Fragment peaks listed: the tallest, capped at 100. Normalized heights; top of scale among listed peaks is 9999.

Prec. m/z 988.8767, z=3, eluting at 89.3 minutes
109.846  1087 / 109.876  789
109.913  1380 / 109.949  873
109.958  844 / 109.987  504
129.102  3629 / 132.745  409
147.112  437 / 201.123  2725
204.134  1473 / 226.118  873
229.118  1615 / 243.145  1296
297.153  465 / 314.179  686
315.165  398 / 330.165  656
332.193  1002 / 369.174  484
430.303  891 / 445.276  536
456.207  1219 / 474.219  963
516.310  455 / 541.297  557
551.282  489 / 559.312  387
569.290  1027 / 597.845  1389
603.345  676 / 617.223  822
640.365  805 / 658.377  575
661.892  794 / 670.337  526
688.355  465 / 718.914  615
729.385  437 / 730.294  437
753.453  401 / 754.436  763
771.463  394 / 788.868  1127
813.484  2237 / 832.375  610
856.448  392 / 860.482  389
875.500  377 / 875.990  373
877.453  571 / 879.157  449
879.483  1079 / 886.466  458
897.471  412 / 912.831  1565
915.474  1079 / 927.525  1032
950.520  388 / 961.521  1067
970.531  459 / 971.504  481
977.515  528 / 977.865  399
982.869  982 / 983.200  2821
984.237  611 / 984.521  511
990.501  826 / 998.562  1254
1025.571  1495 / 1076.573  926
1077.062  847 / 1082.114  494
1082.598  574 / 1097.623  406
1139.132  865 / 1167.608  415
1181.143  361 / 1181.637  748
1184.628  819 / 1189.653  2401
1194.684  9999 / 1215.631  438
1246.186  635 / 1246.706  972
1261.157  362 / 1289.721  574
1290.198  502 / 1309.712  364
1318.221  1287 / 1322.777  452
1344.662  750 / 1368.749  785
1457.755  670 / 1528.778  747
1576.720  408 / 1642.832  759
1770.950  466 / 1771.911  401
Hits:
* DLTGSITNIKGDEIANKPVANPLSALQGK (90%)
Modified residues: none | Monoisotopic mass: 2963.5928 Da | Precursor error: +5.2 ppm | Share of listed intensity explained: 69% | Cleavages seen: 25 of 28 | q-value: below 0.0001 | Measured neutral mass: 2963.608 Da | Stretches of unproven order: D1-L2, G11-D12, P22-L23
Peak labels:
  129.102 y1-H2O
  147.112 y1
  201.123 a2
  204.134 y2
  229.118 b2
  243.145 int NK
  315.165 y3-NH3
  330.165 b3
  332.193 y3
  369.174 b4-H2O
  445.276 y4
  456.207 b5-H2O
  474.219 b5
  516.310 y5
  569.290 b6-H2O
  597.845 y12++
  603.345 y6
  661.892 y13++
  670.337 b7-H2O
  688.355 b7
  718.914 y14++
  729.385 b14++
  754.436 y15++
  813.484 y8
  875.500 y17++
  877.453 b17-NH3++
  879.157 y26+++
  897.471 b9-H2O
  912.831 y27+++
  915.474 b9
  927.525 y9
  961.521 y19++
  982.869 parent-H2O+++
  983.200 parent-NH3+++
  998.562 y10
  1025.571 y20++
  1076.573 b21++
  1082.114 y21++
  1097.623 y11
  1139.132 y22++
  1181.143 y23-NH3++
  1181.637 b23++
  1189.653 y23++
  1194.684 y12
  1215.631 b12
  1246.186 y24++
  1289.721 y25++
  1309.712 y26-NH3++
  1318.221 y26++
  1322.777 y13
  1344.662 b13
  1368.749 y27++
  1457.755 b14
  1528.778 b15
  1642.832 b16

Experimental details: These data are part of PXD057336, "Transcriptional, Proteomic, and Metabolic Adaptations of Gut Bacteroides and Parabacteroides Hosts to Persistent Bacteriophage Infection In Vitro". Enzyme used for proteolysis: trypsin. For these measurements the instrument was Orbitrap Exploris 480 and fragmentation was done by HCD.